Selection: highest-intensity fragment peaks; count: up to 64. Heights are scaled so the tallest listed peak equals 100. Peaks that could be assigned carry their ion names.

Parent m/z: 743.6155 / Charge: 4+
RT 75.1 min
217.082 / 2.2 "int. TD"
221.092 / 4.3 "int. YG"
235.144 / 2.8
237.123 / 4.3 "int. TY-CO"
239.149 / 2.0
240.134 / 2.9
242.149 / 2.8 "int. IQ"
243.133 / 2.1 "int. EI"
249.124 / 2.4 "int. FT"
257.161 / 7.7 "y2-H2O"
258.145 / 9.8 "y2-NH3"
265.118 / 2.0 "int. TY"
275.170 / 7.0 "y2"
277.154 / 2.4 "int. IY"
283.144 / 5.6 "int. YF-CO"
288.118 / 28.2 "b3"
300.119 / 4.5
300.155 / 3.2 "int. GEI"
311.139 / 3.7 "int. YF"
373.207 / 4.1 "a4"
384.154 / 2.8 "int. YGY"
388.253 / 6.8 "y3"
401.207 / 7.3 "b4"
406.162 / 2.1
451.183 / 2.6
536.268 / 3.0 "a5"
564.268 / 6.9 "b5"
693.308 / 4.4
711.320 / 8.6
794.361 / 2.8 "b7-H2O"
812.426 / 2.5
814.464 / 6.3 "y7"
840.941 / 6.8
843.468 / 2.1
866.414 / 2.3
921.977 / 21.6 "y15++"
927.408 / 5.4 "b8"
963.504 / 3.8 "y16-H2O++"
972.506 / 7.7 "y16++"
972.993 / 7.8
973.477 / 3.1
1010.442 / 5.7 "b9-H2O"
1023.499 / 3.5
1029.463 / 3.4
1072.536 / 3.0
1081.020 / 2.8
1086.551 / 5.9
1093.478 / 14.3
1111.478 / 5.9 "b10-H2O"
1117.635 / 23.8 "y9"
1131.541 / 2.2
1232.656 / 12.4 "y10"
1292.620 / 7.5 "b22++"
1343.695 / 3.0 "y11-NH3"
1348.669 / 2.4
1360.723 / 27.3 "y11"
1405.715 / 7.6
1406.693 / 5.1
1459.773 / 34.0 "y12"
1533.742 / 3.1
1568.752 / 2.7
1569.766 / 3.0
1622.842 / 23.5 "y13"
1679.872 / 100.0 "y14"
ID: TGEIYFTDTTYGYVQDFRPETVIQK - almost certain
Monoisotopic mass: 2970.4287 Da; Mass error: +1.4 ppm; Explained intensity: 78%; Source protein: SMP-30/Gluconolactonase/LRE-like region domain-containing protein (SMACR_06848, A0A8S8ZPJ0); Position in protein: 226-250; Neutral mass: 2970.433 Da; Residues the ladder does not order: T1-E3, F6-D8, F17-R18, P19-V22, Q24-K25

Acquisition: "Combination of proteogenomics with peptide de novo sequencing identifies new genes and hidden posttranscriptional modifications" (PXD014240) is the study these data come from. Taxonomy: Sordaria macrospora. Sample details: strain: R19027 (wild type); genotype: wild type; genome: PRJNA391581; material: mycelium; time: 7 days; medium: BMM liquid medium; method: trypsin digestion, pH 8. Digestion of the proteins employed trypsin.